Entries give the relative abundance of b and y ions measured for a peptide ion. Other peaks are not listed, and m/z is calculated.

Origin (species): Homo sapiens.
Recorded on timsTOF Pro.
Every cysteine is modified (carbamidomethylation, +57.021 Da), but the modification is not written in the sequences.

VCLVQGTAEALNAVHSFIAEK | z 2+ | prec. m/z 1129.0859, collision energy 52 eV
260.106/55 [b2],
276.155/13 [y2],
347.193/38 [y3],
373.190/100 [b3],
460.277/18 [y4],
472.259/49 [b4],
600.317/24 [b5],
607.345/30 [y5],
657.339/25 [b6],
694.377/41 [y6],
758.387/23 [b7],
829.424/21 [b8],
831.436/23 [y7],
930.504/19 [y8],
958.466/12 [b9],
1001.541/23 [y9],
1029.503/10 [b10],
1115.584/12 [y10],
1142.587/5 [b11],
1228.668/12 [y11],
1256.630/19 [b12],
1299.706/19 [y12],
1426.736/15 [b14],
1428.748/9 [y13],
1499.785/25 [y14],
1657.854/8 [y16]

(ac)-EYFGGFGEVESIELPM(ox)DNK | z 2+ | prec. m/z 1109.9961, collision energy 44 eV
261.156/42 [y2],
335.124/25 [b2],
376.183/24 [y3],
482.192/19 [b3],
523.218/3 [y4],
539.214/17 [b4],
596.235/33 [b5],
620.271/100 [y5],
733.355/35 [y6],
743.304/17 [b6],
800.325/15 [b7],
862.398/39 [y7],
929.368/20 [b8],
975.482/15 [y8],
1028.436/20 [b9],
1062.514/20 [y9],
1157.479/21 [b10],
1191.556/28 [y10],
1244.511/18 [b11],
1290.625/17 [y11],
1419.667/4 [y12],
1476.689/7 [y13],
1486.637/3 [b13],
1680.779/3 [y15]

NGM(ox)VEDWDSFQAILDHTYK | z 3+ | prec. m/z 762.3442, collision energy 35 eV
310.176/35 [y2],
319.107/96 [b3],
388.701/37 [y6++],
411.224/80 [y3],
418.175/12 [b4],
480.761/28 [y8++],
547.218/24 [b5],
548.283/37 [y4],
618.325/30 [y10++],
661.841/39 [y11++],
662.245/25 [b6],
663.310/25 [y5],
719.354/29 [y12++],
776.394/100 [y6],
812.394/43 [y13++],
848.324/29 [b7],
869.907/20 [y14++],
889.478/56 [y7],
934.429/55 [y15++],
960.515/48 [y8],
963.351/24 [b8],
983.963/68 [y16++],
1050.383/11 [b9],
1057.480/28 [y17++],
1088.573/25 [y9],
1197.452/18 [b10],
1235.642/6 [y10],
1322.674/34 [y11],
1437.701/24 [y12],
1623.780/12 [y13]

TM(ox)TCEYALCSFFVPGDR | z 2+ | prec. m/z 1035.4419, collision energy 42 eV
249.090/48 [b2],
290.146/25 [y2],
347.167/28 [y3],
350.138/30 [b3],
444.220/100 [y4],
510.169/10 [b4],
543.289/29 [y5],
639.211/28 [b5],
690.357/23 [y6],
802.275/36 [b6],
837.425/5 [y7],
873.312/25 [b7],
924.457/21 [y8],
986.396/22 [b8],
1084.488/22 [y9],
1146.426/19 [b9],
1197.572/13 [y10],
1268.609/31 [y11],
1431.673/30 [y12],
1560.715/5 [y13],
1626.664/24 [b13]

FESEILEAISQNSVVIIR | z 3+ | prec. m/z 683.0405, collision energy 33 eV
277.118/36 [b2],
288.203/55 [y2],
364.150/57 [b3],
400.753/6 [y7++],
401.287/24 [y3],
493.193/24 [b4],
500.355/100 [y4],
508.298/46 [y9++],
599.424/20 [y5],
606.277/41 [b5],
686.456/53 [y6],
719.361/65 [b6],
800.499/88 [y7],
848.404/35 [b7],
919.441/19 [b8],
928.557/14 [y8],
1015.589/27 [y9],
1032.525/6 [b9],
1119.557/22 [b10],
1128.674/15 [y10]

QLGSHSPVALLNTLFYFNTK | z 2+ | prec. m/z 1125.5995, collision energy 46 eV
362.203/53 [y3],
386.203/100 [b4],
509.272/13 [y4],
610.294/55 [b6],
672.335/19 [y5],
819.404/63 [y6],
1033.535/27 [y8],
1103.621/13 [b11],
1147.578/56 [y9],
1640.905/49 [y14]

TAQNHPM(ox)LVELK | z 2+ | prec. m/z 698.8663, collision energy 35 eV
260.197/100 [y2],
301.151/100 [b3],
389.239/85 [y3],
415.194/56 [b4],
488.308/34 [y4],
552.253/86 [b5],
601.392/72 [y5],
748.427/14 [y6],
796.341/52 [b7],
845.480/90 [y7],
909.425/93 [b8],
1008.493/73 [b9],
1096.582/75 [y9],
1137.536/26 [b10],
1224.641/62 [y10],
1250.620/55 [b11]

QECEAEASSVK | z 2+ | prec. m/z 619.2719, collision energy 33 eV
258.108/35 [b2],
333.213/72 [y3],
420.245/100 [y4],
491.282/71 [y5],
547.182/81 [b4],
618.219/40 [b5],
620.325/85 [y6],
691.362/14 [y7],
820.405/73 [y8],
980.435/79 [y9],
1109.478/36 [y10]